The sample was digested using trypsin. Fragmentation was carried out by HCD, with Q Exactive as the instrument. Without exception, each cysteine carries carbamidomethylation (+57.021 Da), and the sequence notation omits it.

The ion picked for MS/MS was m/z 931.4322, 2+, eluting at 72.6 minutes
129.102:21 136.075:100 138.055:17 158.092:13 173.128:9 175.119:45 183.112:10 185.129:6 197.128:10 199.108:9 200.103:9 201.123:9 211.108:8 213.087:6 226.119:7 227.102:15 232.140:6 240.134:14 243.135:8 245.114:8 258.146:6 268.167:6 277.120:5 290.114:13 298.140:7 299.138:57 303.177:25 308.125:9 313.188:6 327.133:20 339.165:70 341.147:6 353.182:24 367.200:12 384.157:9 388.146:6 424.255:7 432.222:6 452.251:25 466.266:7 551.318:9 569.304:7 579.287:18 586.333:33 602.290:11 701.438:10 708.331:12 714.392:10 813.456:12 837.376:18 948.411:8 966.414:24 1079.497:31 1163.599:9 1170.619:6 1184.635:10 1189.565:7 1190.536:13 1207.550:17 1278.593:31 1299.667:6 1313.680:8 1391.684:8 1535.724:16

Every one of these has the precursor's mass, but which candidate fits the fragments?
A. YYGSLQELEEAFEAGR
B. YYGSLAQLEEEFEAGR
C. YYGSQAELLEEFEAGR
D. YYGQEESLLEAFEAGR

Choose B, YYGSLAQLEEEFEAGR.

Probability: 99%
Labelled peaks:
| m/z | ion |
|---|---|
| 136.075 | imm(Y) |
| 299.138 | a(2) |
| 175.119 | y(1) |
| 1079.497 | y(9) |
| 1278.593 | y(11) |
| 303.177 | y(3) |
| 966.414 | y(8) |
| 327.133 | b(2) |
| 579.287 | y(5) |
| 837.376 | y(7) |
| 1207.550 | y(10) |
| 1535.724 | y(14) |
| 240.134 | internal GSL-H2O |
| 1190.536 | y(10)-NH3 |
| 158.092 | y(1)-NH3 |
| 290.114 | internal YGS-H2O |
| 708.331 | y(6) |
| 183.112 | internal SL-H2O |
| 384.157 | b(3) |
| 173.128 | internal SL-CO |
| 200.103 | internal AQ |
| 308.125 | internal YGS |
| 201.123 | internal SL |
| 1391.684 | y(12) |
| 243.135 | internal LE |
| 948.411 | y(8)-H2O |
| 313.188 | internal LAQ |
| 232.140 | y(2) |
| 432.222 | y(4) |
| 258.146 | internal GSL |
| 185.129 | internal LA |
| 277.120 | internal EF |